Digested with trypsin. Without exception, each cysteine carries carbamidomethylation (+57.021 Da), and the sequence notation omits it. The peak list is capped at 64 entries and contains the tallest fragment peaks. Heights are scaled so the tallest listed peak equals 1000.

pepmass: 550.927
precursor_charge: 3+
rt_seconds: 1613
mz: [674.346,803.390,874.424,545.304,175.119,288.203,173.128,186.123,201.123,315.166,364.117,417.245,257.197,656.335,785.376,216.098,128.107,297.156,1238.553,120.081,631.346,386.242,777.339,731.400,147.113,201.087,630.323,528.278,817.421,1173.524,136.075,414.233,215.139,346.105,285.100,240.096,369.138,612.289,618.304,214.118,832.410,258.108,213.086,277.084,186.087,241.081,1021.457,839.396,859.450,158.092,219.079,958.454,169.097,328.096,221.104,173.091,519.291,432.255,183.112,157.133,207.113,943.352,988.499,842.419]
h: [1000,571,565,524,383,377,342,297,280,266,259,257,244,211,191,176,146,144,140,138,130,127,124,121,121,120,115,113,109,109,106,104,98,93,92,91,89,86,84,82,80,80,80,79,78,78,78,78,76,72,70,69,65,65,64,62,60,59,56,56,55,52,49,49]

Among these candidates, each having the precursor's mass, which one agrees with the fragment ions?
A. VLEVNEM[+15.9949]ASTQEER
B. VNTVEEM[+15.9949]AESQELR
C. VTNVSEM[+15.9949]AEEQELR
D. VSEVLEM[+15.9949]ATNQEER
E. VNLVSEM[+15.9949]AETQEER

Best fit: C
A count of matched b and y ions gives 1 for A, 8 for B, 12 for C, 1 for D and 2 for E.

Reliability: 99%
Peaks accounted for:
158.092	y1-17
173.091	int. AE-28
173.128	a2
175.119	y1
183.112	b2-18
186.123	int. NV-28
201.087	int. AE
201.123	b2
214.118	int. NV
216.098	int. TN
219.079	int. M[+15.9949]A
240.096	int. EQ-18
258.108	int. EQ
277.084	int. EM[+15.9949]
288.203	y2
297.156	b3-18
315.166	b3
346.105	int. SEM[+15.9949]-18
364.117	int. SEM[+15.9949]
386.242	a4
414.233	b4
417.245	y3
528.278	y4-17
545.304	y4
656.335	y5-18
674.346	y5
777.339	b7
785.376	y6-18
803.390	y6
874.424	y7
1021.457	y8